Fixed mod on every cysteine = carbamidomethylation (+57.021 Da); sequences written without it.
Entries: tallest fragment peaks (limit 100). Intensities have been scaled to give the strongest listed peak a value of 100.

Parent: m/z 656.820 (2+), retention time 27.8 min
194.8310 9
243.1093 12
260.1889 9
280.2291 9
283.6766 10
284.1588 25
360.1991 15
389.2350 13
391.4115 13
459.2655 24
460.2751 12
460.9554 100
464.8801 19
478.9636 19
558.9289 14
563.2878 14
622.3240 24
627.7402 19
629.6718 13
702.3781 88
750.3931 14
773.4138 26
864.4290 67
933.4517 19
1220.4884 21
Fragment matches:
y3	360.1991
y4	459.2655
y5	622.3240
y6	750.3931
y7	864.4290
b3-H2O	284.1588
Best hit: TSLM[Oxidation]NQYVNAR (confident)
Chemical formula: C54H89N17O19S; Bond coverage: 5 of 10

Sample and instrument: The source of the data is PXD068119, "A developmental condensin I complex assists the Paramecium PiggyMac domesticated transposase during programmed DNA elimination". This sample is of Paramecium tetraurelia origin. Protein cleavage by trypsin. Note that the instrument was timsTOF Pro 2.